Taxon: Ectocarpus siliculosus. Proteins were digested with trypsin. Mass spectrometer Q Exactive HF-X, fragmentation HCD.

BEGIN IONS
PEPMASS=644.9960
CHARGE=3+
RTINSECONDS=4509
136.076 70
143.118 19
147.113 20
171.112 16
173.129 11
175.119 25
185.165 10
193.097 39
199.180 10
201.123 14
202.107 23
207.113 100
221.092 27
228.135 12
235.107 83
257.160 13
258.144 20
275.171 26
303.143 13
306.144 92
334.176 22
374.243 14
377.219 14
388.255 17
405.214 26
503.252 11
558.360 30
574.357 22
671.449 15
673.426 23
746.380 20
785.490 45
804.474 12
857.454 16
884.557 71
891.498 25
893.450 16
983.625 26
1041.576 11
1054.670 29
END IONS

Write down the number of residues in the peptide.
The peptide is 19 residues long.

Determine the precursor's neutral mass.
It comes to 1931.966 Da, via (m/z − 1.00728) × 3.

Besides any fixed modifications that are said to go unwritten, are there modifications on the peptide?
No, there is none to report.

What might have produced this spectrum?
GYLAASSASAYSMVSLVQK (secure)

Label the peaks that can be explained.
* 136.076 = Y immonium
* 193.097 = a2
* 221.092 = b2
* 275.171 = y2
* 405.214 = b4
* 891.498 = y8
* 673.426 = y6
* 334.176 = b3
* 574.357 = y5
* 258.144 = y2-NH3
* 147.113 = y1
* 377.219 = a4
* 374.243 = y3
* 257.160 = y2-H2O
* 804.474 = y7

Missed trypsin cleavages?
No, none.

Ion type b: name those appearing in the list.
b2, b3 and b4.